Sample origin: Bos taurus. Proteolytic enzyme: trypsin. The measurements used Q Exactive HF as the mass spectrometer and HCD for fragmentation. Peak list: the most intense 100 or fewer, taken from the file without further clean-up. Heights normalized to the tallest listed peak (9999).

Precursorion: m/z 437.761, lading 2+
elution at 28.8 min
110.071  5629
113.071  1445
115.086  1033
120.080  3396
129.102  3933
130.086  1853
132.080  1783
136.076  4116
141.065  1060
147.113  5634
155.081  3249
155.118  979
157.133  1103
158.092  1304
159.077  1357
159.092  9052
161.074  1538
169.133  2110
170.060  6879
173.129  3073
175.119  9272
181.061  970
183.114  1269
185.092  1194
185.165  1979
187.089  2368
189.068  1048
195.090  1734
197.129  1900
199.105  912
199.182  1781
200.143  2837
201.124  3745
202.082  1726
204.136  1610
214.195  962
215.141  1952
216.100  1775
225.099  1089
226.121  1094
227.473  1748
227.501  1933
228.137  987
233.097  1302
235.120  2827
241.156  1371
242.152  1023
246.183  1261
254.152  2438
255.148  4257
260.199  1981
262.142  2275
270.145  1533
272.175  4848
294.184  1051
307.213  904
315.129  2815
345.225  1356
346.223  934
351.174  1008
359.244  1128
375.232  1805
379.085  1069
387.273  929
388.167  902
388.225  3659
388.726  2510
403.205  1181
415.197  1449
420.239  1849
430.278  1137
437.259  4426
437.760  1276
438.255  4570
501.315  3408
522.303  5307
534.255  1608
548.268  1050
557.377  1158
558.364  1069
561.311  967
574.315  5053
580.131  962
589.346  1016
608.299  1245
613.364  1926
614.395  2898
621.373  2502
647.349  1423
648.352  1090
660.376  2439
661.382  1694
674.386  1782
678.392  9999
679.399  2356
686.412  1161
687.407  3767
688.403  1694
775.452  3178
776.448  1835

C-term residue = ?
R = arginine.

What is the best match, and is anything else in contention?
#1 VPGVFISR - 0.99

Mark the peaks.
ion	m/z
F immonium	120.080
y1-NH3	158.092
a2	169.133
y1	175.119
b2	197.129
b3	254.152
y3	375.232
y7++	388.225
y7++ 13C	388.726
prec++	437.760
y4	522.303
b6	613.364
y5	621.373
y6-H2O	660.376
y6-H2O 13C	661.382
y6	678.392
y6 13C	679.399
y7	775.452

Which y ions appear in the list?
y1, y3, y4, y5, y6 and y7.